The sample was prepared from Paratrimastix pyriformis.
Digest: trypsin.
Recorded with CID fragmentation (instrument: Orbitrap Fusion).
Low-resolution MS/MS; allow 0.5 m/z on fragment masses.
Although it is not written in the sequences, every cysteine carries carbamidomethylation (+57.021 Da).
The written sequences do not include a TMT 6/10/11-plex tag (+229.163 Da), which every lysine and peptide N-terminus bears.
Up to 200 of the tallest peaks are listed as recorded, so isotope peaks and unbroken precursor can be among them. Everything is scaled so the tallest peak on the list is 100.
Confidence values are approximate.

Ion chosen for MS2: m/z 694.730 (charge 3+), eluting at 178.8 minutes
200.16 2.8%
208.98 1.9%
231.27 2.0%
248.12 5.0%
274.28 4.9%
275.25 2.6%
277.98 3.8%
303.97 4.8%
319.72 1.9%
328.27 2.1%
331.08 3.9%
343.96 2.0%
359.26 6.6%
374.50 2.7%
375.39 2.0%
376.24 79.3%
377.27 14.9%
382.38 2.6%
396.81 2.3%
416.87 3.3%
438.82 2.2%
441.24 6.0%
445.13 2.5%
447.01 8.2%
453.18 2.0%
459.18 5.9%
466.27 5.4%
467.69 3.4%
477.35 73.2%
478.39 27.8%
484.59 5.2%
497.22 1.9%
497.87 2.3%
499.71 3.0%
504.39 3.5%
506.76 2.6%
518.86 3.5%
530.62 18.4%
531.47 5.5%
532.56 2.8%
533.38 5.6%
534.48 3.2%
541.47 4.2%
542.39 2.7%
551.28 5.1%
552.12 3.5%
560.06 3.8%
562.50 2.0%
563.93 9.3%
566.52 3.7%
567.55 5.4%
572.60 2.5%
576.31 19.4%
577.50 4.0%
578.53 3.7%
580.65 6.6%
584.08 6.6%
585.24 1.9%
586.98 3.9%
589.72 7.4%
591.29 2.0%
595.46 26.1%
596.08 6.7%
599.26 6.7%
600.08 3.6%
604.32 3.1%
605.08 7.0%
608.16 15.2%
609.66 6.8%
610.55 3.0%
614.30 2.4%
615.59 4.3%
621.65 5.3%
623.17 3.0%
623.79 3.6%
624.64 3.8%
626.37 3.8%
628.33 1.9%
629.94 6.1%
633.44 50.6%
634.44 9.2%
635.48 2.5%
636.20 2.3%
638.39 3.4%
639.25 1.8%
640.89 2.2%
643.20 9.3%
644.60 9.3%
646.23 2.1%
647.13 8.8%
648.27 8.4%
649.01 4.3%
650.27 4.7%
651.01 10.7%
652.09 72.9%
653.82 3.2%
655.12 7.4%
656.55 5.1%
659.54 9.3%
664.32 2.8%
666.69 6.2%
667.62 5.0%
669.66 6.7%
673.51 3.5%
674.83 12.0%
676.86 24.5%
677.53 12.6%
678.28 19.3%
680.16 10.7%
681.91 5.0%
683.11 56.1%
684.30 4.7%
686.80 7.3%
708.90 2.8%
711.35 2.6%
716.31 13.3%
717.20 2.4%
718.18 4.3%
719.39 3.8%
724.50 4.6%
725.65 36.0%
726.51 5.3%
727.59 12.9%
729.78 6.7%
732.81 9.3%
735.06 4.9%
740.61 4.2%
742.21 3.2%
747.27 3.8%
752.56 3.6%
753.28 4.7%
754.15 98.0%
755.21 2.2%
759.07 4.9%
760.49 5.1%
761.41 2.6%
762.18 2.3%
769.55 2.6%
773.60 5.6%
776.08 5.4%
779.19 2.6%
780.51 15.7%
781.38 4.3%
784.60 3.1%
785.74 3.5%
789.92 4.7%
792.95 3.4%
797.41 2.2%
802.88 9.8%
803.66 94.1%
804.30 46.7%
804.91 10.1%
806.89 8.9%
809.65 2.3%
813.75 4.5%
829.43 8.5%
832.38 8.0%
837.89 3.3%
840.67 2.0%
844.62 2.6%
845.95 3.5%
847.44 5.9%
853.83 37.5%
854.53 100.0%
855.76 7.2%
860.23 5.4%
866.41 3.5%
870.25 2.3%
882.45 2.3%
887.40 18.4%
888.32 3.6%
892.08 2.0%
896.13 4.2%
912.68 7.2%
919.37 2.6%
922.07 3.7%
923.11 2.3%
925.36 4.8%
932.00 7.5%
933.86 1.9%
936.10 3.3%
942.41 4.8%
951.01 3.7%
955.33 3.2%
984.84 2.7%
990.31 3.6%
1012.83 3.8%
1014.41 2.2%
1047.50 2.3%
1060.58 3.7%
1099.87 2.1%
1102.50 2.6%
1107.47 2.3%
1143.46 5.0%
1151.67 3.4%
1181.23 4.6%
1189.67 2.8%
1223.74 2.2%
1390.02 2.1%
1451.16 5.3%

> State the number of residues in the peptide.
14 residues in total.

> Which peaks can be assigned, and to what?
376.24 = y1+ +K, 477.35 = y2+ +T, 633.44 = y4+ +GV, 780.51 = y5+ +F, 1151.67 = y8+ +EEL, 1060.58 = b7+, 530.62 = b7++, 1189.67 = b8+ +E, 595.46 = b8++, 652.09 = b9++ +L, 725.65 = b10++ +F, 754.15 = b11++ +G, 803.66 = b12++ +V, 659.54 = y10-H2O++, 576.31 = y8++ or y3+, 853.83 = y13++ or b13++, 478.39 = y2+ isotope, 781.38 = y5+ isotope

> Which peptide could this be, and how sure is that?
M(+15.99)WALLAEELFGVTK - 99%

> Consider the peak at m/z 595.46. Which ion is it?
m/z 595.46 corresponds to b8++, i.e. the first 8 residues (MWALLAEE), charge 2+.